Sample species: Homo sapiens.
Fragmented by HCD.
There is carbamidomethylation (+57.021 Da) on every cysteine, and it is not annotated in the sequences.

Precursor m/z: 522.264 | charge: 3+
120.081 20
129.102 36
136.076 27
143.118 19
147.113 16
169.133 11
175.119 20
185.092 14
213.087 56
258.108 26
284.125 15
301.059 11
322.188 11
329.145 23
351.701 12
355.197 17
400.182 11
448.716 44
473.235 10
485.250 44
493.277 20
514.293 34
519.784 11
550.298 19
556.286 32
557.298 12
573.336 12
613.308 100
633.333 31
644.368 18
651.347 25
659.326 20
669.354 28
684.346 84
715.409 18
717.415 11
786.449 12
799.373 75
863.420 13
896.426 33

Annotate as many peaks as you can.
175.119 = y1 +R, 322.188 = y2 +F, 485.250 = y3 +Y, 556.286 = y4 +A, 613.308 = y5 +G, 684.346 = y6 +A, 799.373 = y7 +D, 896.426 = y8 +P, 448.716 = y8^2, 669.354 = b7, 493.277 = b5-H2O, 550.298 = b6-H2O, 651.347 = b7-H2O, 863.420 = b9-H2O, 185.092 = internal PD-CO, 213.087 = internal PD, 284.125 = internal PDA, 355.197 = internal PVGT, 120.081 = imm(F), 136.076 = imm(Y)

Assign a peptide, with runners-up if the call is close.
1. EGKPVGTPDAGAYFR | 99%
Another precursor seems to contribute: AEGAAAAAAAAAK, charge 2, m/z 522.28; its peaks: 147.113 = y1, 258.108 = b3, 329.145 = b4, 400.182 = b5, 573.336 = y7, 644.368 = y8, 715.409 = y9, 786.449 = y10